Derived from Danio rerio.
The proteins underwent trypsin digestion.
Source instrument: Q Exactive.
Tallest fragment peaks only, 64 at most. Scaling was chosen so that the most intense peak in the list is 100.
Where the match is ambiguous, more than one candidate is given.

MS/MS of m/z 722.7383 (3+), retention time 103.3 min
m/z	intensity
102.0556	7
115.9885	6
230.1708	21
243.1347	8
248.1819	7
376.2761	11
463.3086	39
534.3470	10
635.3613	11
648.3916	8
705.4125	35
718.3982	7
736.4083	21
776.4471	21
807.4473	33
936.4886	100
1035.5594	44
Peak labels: 936.4886 -> b6, 1035.5594 -> b7, 463.3086 -> y2, 705.4125 -> y5, 807.4473 -> b5, 736.4083 -> b4, 230.1708 -> tag ion, 776.4471 -> y6, 376.2761 -> y1, 635.3613 -> b3, 534.3470 -> y3, 243.1347 -> internal LE, 648.3916 -> y4, 102.0556 -> imm. E, 718.3982 -> b4-18
Leading candidate: (+229.16)-EYLTAEVLELAGNASK(+229.16) (prob. 99%)
Calculated monoisotopic mass: 2165.1985 Da
Precursor mass error: -2.5 ppm
Matched intensity: 97%
Bond coverage: 11 of 15
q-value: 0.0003
Peptide ends: one end was not made by the enzyme